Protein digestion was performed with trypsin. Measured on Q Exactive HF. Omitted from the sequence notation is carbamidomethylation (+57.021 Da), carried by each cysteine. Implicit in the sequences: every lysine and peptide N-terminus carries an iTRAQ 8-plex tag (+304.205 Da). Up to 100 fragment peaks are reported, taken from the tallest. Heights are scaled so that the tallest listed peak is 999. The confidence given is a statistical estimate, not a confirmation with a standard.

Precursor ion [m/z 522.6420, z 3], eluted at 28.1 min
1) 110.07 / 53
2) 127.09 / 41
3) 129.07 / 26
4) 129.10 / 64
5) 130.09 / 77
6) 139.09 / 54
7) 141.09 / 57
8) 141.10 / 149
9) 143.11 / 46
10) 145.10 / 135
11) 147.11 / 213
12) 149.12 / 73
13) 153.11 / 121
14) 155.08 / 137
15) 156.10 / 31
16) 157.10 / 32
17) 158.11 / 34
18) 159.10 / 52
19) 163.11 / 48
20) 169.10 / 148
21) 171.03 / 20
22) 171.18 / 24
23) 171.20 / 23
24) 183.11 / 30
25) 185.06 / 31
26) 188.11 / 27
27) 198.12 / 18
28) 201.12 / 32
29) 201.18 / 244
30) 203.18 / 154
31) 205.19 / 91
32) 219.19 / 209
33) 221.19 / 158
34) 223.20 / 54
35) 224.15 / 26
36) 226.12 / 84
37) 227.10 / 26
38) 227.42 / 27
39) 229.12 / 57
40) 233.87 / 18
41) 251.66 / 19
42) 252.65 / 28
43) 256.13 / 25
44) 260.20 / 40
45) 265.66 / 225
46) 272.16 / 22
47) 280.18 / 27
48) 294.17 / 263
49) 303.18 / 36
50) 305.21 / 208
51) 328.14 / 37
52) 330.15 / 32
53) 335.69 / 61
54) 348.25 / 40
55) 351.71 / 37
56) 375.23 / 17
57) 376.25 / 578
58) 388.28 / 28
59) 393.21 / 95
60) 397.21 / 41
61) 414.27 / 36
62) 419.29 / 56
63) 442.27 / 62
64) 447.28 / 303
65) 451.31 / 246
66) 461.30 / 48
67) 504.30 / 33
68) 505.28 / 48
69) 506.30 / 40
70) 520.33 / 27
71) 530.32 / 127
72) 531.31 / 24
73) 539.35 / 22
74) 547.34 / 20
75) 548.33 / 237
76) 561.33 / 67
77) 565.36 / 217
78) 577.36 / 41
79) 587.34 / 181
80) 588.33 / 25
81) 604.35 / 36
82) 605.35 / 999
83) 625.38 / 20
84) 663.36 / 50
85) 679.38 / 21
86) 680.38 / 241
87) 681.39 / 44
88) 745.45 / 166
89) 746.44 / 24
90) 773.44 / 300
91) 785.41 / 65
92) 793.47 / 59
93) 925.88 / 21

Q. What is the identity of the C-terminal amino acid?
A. Lysine (K).

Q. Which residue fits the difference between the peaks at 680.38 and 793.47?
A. A gap of 113.09 fits leucine or isoleucine (L/I), residue mass 113.08.

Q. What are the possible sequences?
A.
1) AATGPALDNK (confident)

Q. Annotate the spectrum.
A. {"127.09": "int(GP-CO)", "155.08": "int(GP)", "169.10": "int(PA)", "226.12": "int(GPA)", "229.12": "int(LD)", "305.21": "cleaved tag", "348.25": "a1+", "376.25": "b1+", "419.29": "a2+", "447.28": "b2+", "451.31": "y1+", "520.33": "a3+", "530.32": "b3-H2O+", "548.33": "b3+", "565.36": "y2+", "577.36": "a4+", "587.34": "b4-H2O+", "605.35": "b4+", "663.36": "y3-NH3+", "680.38": "y3+", "745.45": "a6+", "773.44": "b6+", "793.47": "y4+"}

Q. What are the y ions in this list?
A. y1, y2, y3 and y4.

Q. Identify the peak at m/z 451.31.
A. Ion: y1+. m/z: 451.31. Corresponds to the last residue (K), charge 1+.

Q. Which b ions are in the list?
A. b1, b2, b3, b4 and b6.